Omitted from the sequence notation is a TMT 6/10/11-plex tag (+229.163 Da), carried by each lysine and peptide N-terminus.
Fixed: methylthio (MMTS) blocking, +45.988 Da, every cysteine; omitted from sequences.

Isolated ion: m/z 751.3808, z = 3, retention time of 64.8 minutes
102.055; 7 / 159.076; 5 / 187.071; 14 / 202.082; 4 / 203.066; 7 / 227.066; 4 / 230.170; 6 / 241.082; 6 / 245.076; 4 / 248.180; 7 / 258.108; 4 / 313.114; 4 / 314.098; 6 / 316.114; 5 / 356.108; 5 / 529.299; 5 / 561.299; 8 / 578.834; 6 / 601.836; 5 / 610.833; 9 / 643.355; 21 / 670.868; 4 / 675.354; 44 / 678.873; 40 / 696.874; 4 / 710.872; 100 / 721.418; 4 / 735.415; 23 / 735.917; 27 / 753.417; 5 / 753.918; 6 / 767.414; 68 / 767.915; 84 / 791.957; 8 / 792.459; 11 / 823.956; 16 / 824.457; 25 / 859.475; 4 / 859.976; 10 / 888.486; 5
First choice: M(ox)KEEEVEALLAGQEDS [0.90]
Mods: oxidation on M1 | Elemental formula: C89[13C]8H160N20[15N]2O36S | Theoretical neutral mass: 2251.1295 Da | Precursor mass error: -4.0 ppm | Explained intensity: 62% | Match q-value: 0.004 | Protein: Myosin light chain 1/3, skeletal muscle isoform (Myl1, P05977) | Organism: Mus musculus | Peptide ends: one end was not made by the enzyme
Fragment annotation:
102.055,immonium E
203.066,y2-H2O
227.066,ED-H2O internal
230.170,whole tag
245.076,ED internal
258.108,QE internal
561.299,b5++
610.833,b6++
675.354,b7++
710.872,b8++
767.414,b9++
767.915,b9++ iso1
823.956,b10++
824.457,b10++ iso1
859.475,b11++

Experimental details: Sample source (organism): Mus musculus. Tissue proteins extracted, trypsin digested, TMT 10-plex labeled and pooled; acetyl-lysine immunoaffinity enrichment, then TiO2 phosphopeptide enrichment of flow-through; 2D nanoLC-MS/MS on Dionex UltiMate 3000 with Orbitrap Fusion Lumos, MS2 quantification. Sample details: strain: C57BL/6J; material: quadriceps muscle; extract: TiO2 phosphopeptide enrichment (acetyl-lysine flow-through); sex: female; mixed groups: young, aged, aged + Corylin, pooled reference. Proteolysis: trypsin. These spectra were measured on Orbitrap Fusion Lumos.